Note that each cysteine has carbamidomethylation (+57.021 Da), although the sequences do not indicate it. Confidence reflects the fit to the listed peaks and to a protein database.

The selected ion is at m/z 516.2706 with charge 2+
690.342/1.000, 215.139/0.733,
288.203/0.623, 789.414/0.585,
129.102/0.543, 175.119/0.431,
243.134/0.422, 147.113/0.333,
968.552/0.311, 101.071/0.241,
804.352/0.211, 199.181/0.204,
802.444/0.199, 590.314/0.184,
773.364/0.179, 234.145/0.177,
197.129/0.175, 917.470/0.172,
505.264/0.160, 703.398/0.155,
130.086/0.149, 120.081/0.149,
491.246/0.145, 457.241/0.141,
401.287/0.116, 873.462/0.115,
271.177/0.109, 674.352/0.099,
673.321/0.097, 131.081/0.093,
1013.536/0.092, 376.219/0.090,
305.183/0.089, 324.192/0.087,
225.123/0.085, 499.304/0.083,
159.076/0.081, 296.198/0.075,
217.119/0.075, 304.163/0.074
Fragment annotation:
147.11 → y(1)+ +K
234.15 → y(2)+ +S
305.18 → y(3)+ +A
376.22 → y(4)+ +A
505.26 → y(5)+ +E
690.34 → y(7)+ +GQ
789.41 → y(8)+ +V
243.13 → b(2)+ +EL
129.10 → y(1)-H2O+
130.09 → y(1)-NH3+
217.12 → y(2)-NH3+
673.32 → y(7)-NH3+
225.12 → b(2)-H2O+
324.19 → b(3)-H2O+
215.14 → a(2)+
131.08 → int AS-CO
159.08 → int AS
101.07 → immonium Q
Sequence: ELVGQEAASK
Match confidence: high, 99%
PTMs: none; Intensity explained: 55%; Bonds covered: 7 of 9; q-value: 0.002; Observed mass: 1030.527 Da; Order taken from the database: E1-L2, G4-Q5

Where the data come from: Sample: Nicotiana benthamiana. Sample details: material: leaf nuclear fractions and isolated Cajal bodies; extract: fluorescence-activated sorted nuclei and particles, crosslink reversed; method: label-free, Orbitrap Exploris 480, top20 HCD; pooled peak list. Protease used: trypsin. Fragment m/z values are singly charged equivalents where a charge could be assigned, and as recorded otherwise.